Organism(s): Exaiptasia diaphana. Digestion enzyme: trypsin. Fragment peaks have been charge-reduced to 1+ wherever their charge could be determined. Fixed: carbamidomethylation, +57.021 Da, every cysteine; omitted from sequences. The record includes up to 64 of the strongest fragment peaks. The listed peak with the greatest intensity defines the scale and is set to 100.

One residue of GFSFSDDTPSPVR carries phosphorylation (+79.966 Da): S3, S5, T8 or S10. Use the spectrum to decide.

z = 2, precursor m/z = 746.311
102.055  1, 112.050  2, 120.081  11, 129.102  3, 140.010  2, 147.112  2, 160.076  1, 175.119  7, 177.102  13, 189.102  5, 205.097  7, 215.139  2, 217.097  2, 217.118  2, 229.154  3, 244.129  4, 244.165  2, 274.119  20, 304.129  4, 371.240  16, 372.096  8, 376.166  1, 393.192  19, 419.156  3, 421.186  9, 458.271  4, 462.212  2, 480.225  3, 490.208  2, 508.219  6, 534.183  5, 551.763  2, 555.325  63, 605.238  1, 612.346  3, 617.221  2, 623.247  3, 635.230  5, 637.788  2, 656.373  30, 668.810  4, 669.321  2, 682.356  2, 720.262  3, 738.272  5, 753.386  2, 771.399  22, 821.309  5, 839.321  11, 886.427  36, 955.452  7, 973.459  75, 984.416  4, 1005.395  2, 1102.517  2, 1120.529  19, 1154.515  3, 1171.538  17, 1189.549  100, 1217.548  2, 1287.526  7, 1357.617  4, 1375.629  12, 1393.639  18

Placement on S3 fits b3 at 372.096, y9 at 973.459 and y10 at 1120.529; placement on S5 does not. Modification at S3 explains y6 at 656.373, y8 at 886.427 and y9 at 973.459; modification at T8 does not. S3 fits y5 at 555.325, y8 at 886.427 and y9 at 973.459; the alternative, S10, fails to. The modification resides on S3; written in full, GFS[Phospho]FSDDTPSPVR.

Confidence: high, 99%
Explained peaks: {"175.119": "y1 +R", "371.240": "y3 +PV", "458.271": "y4 +S", "555.325": "y5 +P", "656.373": "y6 +T", "771.399": "y7 +D", "886.427": "y8 +D", "973.459": "y9 +S", "1120.529": "y10 +F", "1287.526": "y11 +S[Phospho]", "205.097": "b2 +GF", "372.096": "b3 +S[Phospho]", "753.386": "y7-H2O", "955.452": "y9-H2O", "1102.517": "y10-H2O", "551.763": "y10-H2O++", "1189.549": "y11-H3PO4", "668.810": "y12-H3PO4++", "274.119": "b3-H3PO4", "421.186": "b4-H3PO4", "508.219": "b5-H3PO4", "623.247": "b6-H3PO4", "738.272": "b7-H3PO4", "839.321": "b8-H3PO4", "177.102": "a2", "120.081": "imm F"}